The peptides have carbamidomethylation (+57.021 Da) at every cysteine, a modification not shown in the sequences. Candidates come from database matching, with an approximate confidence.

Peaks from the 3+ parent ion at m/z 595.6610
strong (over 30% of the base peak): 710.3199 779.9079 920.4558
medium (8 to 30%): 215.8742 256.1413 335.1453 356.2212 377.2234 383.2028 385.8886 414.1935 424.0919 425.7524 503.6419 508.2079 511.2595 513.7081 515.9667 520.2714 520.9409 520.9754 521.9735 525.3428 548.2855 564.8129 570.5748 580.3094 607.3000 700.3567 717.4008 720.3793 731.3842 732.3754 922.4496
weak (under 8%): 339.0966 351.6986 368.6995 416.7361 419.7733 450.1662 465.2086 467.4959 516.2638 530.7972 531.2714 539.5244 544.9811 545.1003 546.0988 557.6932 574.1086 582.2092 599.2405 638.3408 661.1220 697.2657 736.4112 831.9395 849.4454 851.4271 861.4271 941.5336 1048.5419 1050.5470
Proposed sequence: LIPWVQKPIIFDCR
ID confidence: very high, 99%
Fragment ions:
- 335.1453: y2
- 383.2028: int PWV
- 450.1662: y3
- 511.2595: int PWVQ
- 516.2638: y8-NH3^2
- 520.2714: y12^3
- 638.3408: y10^2
- 710.3199: y5
- 717.4008: b12-NH3^2
- 731.3842: y11^2
- 736.4112: int PWVQKP
- 779.9079: y12^2
- 920.4558: y7
- 1048.5419: y8

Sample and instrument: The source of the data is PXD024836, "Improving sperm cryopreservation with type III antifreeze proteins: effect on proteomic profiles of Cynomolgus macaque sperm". Recorded for this sample: organism: Macaca fascicularis; material: sperm. Digestion: trypsin. The peptides were measured on timsTOF Pro.